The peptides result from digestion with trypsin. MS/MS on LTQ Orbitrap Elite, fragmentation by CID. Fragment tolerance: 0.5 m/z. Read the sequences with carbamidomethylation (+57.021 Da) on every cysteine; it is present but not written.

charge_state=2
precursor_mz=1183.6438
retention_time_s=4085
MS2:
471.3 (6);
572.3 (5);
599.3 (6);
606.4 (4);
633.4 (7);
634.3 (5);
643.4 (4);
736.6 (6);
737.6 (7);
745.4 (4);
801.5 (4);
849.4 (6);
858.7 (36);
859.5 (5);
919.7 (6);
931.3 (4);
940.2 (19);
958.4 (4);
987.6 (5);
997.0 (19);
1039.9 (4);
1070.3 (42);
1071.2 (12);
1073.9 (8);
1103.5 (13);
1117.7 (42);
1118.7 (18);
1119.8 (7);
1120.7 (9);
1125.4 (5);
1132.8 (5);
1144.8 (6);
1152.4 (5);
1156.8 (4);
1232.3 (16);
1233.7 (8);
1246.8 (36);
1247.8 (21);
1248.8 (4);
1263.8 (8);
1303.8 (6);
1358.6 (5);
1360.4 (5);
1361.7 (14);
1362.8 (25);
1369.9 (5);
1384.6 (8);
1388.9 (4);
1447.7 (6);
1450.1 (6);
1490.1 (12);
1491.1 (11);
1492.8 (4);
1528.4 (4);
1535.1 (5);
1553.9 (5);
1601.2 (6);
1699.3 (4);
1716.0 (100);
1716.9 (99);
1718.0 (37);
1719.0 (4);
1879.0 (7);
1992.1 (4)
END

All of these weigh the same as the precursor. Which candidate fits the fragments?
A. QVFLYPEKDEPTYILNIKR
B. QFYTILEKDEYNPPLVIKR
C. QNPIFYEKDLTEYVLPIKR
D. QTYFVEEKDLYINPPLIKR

QVFLYPEKDEPTYILNIKR, candidate A. Compare the matched b and y ions: 17 for A, 4 for B, 4 for C and 3 for D.

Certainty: very strong
Annotated peaks:
mz,ion
471.3,b4-NH3
633.4,b5-H2O
643.4,y5
745.4,y12++
849.4,a7
858.7,y14++
919.7,y7
940.2,y15++
987.6,b8-H2O
997.0,y16++
1070.3,y17++
1103.5,b9-NH3
1117.7,y9
1118.7,y9 isotope
1120.7,b9
1246.8,y10
1247.8,y10 isotope
1361.7,y11
1447.7,b12
1716.0,y14
1716.9,y14 isotope
1879.0,y15
1992.1,y16